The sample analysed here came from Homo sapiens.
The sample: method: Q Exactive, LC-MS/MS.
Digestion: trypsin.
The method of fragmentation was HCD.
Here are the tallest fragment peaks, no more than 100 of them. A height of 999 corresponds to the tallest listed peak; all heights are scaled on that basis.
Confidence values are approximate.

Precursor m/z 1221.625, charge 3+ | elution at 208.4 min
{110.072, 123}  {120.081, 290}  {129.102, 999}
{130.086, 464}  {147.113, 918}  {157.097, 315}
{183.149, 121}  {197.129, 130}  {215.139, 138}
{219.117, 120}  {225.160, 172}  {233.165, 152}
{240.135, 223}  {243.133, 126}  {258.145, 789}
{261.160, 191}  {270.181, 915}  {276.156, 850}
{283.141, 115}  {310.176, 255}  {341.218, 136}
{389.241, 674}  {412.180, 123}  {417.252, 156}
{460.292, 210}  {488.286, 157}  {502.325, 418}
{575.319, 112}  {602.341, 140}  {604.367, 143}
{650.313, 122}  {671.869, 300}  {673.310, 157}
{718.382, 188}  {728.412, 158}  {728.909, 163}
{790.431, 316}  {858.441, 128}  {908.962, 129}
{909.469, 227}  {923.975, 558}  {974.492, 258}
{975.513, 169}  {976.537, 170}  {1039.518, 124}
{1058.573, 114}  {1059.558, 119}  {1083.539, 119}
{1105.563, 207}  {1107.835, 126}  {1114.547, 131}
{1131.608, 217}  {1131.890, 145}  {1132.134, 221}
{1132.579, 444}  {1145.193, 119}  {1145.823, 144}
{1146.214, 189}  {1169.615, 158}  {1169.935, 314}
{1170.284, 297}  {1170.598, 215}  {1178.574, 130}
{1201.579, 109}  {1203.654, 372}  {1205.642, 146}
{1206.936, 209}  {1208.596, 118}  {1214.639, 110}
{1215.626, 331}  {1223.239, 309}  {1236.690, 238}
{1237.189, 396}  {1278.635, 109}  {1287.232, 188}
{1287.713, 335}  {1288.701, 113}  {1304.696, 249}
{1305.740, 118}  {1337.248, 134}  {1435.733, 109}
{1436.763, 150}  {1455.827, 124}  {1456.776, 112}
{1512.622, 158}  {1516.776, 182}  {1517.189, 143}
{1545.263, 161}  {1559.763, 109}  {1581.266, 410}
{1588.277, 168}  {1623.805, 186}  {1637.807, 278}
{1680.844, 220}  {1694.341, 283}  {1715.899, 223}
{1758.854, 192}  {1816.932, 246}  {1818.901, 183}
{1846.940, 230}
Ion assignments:
mz,ion
147.113,y1
276.156,y2
389.241,y3
502.325,y4
1203.654,y10
602.341,y10(2+)
1304.696,y11
1435.733,y12
718.382,y12(2+)
1846.940,y16
923.975,y16(2+)
974.492,y17(2+)
1588.277,y28(2+)
1623.805,y29(2+)
157.097,b2
270.181,b3
417.252,b4
488.286,b5
575.319,b6
1058.573,b11
671.869,b13(2+)
1455.827,b14
728.412,b14(2+)
1715.899,b16
858.441,b16(2+)
1816.932,b17
908.962,b17(2+)
1114.547,b21(2+)
1516.776,b28(2+)
1581.266,b29(2+)
1637.807,b30(2+)
1694.341,b31(2+)
1758.854,b32(2+)
130.086,y1-NH3
258.145,y2-H2O
1287.713,y11-NH3
1105.563,b21-H2O(2+)
129.102,a2
460.292,a5
1215.626,precursor-H2O(3+)
215.139,int. EI-CO
233.165,int. LF-CO
243.133,int. EI
261.160,int. LF
283.141,int. PAN
412.180,int. PANE
120.081,imm(F)
728.909,b14(2+) 13C
909.469,b17(2+) 13C
Candidate: GVLFASGQNLARQLMETPANEMTPTRFAEIIEK (prob. 0.99)
Cleavages seen: 18 of 32
Source protein: Cytosol aminopeptidase (LAP3, P28838)
Protein positions: 189-221
Organism: Homo sapiens
Neutral mass: 3661.853 Da
Residues whose order the peaks leave open: G1-V2, G7-A11, R12-Q13, M15-E16, P18-E21, P24-A28